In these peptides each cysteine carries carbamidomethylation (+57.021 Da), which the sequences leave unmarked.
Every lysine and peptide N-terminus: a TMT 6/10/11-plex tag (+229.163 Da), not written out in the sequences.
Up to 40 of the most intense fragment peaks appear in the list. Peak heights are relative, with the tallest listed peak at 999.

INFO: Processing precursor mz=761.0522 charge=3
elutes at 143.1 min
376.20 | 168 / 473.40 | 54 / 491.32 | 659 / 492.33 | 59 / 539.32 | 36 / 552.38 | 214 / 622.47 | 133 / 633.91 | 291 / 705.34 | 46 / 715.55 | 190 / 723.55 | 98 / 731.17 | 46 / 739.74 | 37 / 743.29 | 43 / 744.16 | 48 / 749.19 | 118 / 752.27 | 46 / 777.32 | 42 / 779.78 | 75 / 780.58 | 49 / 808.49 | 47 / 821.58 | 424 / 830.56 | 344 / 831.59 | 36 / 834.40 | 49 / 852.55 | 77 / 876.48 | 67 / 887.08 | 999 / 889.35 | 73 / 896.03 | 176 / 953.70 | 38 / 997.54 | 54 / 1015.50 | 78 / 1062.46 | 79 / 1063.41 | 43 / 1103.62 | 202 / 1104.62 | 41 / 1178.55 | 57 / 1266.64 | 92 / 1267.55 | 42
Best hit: AAEEFVNIYYETMDK (very high)
PTMs: only the fixed ones | Calculated mass: 2280.1390 Da | Intensity explained: 85% | Cleavages seen: 9 of 14 | Protein match: NTF2-related export protein 2 (NXT2, Q9NPJ8) | Location: 17-31 | Taxon: Homo sapiens | Observed mass: 2280.135 Da
Fragment ions:
m/z 887.08: b13-H2O²⁺
m/z 491.32: y2
m/z 821.58: b12-H2O²⁺
m/z 830.56: b12²⁺
m/z 633.91: b9²⁺
m/z 552.38: b8²⁺
m/z 1103.62: b8
m/z 715.55: b10²⁺
m/z 896.03: b13²⁺
m/z 376.20: y1
m/z 622.47: y3
m/z 723.55: y4
m/z 1266.64: b9
m/z 1015.50: y6
m/z 852.55: y5
m/z 876.48: b6
m/z 492.33: y2 iso1
m/z 1178.55: y7
m/z 997.54: y6-H2O
m/z 834.40: y5-H2O
m/z 705.34: y4-H2O
m/z 1267.55: b9 iso1
m/z 777.32: b5
m/z 1104.62: b8 iso1
m/z 953.70: b14²⁺

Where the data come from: The sample was taken from Homo sapiens. Proteins were proteolysed with trypsin. Instrument used: Orbitrap Fusion Lumos. Fragmentation used: CID. Fragment masses are of low resolution, good to about 0.5 m/z.